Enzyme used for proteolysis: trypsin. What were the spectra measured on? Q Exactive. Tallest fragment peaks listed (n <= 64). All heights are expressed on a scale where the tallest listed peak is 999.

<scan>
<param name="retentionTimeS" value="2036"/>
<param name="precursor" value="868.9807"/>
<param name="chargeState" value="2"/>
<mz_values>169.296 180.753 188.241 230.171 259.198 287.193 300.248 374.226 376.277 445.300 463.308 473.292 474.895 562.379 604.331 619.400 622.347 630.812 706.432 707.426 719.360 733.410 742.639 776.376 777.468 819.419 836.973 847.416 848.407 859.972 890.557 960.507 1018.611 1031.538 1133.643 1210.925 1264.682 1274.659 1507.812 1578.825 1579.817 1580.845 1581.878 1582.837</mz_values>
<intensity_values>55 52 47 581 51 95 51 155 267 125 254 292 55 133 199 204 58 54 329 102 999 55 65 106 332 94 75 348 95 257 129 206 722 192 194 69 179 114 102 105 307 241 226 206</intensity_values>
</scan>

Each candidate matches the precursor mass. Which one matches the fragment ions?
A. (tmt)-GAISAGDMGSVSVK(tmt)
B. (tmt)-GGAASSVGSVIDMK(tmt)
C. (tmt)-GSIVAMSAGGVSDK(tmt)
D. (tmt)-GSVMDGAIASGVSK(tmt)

Candidate D.

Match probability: 99%
Labelled peaks:
230.171	tag ion
259.198	a1
287.193	b1
374.226	b2
376.277	y1
445.300	a3
463.308	y2
473.292	b3
562.379	y3
604.331	b4
619.400	y4
706.432	y5
719.360	b5
776.376	b6
777.468	y6
847.416	b7
859.972	precursor-H2O^2
890.557	y7
960.507	b8
1018.611	y9
1031.538	b9
1133.643	y10
1264.682	y11
1274.659	b12